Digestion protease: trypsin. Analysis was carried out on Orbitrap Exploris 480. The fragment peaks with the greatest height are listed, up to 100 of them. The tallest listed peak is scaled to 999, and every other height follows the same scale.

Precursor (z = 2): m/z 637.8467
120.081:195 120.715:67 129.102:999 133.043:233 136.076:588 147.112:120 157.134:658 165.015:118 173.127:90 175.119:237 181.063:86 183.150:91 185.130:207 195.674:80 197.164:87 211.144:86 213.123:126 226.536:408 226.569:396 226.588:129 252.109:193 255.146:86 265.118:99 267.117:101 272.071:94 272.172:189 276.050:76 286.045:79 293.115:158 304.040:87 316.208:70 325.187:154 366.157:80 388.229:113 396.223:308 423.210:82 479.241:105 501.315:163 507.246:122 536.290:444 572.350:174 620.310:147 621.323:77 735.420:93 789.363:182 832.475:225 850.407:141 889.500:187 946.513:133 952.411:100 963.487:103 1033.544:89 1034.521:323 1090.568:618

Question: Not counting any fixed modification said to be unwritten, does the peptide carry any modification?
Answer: No reportable modification.

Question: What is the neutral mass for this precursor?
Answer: It comes to 1273.679 Da, via (m/z − 1.00728) × 2.

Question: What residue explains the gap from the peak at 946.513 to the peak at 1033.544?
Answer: Gap: 87.031 | Match: serine (S) | Residue mass: 87.032

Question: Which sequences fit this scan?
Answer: AIGSGGPYALAAAR (confidence 99%)

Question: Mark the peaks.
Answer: 175.119 is y1, 388.229 is y4, 501.315 is y5, 572.350 is y6, 735.420 is y7, 832.475 is y8, 889.500 is y9, 946.513 is y10, 1033.544 is y11, 1090.568 is y12, 185.130 is b2, 157.134 is a2, 136.076 is immonium Y